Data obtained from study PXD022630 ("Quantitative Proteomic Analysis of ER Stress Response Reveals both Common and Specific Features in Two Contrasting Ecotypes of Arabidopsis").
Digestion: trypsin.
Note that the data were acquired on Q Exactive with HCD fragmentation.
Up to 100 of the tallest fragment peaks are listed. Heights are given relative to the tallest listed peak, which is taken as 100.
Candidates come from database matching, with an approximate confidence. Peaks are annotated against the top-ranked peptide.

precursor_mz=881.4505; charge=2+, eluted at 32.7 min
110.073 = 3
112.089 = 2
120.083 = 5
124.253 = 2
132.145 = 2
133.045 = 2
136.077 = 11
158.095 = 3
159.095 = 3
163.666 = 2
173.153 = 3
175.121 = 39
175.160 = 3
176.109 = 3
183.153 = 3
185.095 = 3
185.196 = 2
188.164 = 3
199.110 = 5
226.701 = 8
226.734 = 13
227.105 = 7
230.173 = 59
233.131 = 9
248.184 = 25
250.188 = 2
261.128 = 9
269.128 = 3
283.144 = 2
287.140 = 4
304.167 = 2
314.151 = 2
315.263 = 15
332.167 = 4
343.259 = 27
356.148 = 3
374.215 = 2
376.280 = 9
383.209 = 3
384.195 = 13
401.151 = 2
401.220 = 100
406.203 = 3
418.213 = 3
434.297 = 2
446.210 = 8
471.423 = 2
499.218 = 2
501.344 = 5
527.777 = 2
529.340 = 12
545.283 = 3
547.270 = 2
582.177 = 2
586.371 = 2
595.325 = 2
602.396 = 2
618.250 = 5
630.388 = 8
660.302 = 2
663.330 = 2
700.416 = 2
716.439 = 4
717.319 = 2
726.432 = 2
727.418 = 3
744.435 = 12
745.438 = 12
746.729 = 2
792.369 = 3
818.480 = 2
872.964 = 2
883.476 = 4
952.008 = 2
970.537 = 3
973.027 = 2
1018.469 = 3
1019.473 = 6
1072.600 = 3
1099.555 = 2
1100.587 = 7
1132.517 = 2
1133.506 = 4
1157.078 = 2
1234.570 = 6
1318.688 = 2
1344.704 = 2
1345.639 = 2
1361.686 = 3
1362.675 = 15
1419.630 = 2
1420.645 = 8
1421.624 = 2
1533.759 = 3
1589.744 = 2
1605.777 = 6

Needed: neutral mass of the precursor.
Computed: 1760.886 Da. Method: (m/z − 1.00728) × 2.

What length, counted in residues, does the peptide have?
Length: 12 residues.

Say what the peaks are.
R-NH3 immonium 112.089 | F immonium 120.083 | y1-NH3 158.095 | W immonium 159.095 | y1 175.121 | internal PE-CO 199.110 | internal PE 227.105 | whole tag 230.173 | y2-NH3 287.140 | y2 304.167 | a1 315.263 | b1 343.259 | internal PEE 356.148 | y3-H2O 383.209 | y3-NH3 384.195 | y3 401.220 | y4-NH3 499.218 | a2 501.344 | b2 529.340 | a3 602.396 | internal PEEFD 618.250 | b3 630.388 | y5 663.330 | a4 716.439 | b4-H2O 726.432 | b4-NH3 727.418 | b4 744.435 | y6 792.369 | b6 970.537 | y8 1018.469 | b7 1099.555 | y9 1132.517 | b9 1361.686 | y11 1419.630

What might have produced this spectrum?
[+229.1629]-LWTNPEEFDPER (high, 99%)

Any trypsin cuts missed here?
Missed cleavages: none.

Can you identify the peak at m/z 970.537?
That's b6 at m/z 970.537, in other words the first 6 residues (LWTNPE), charge 1+.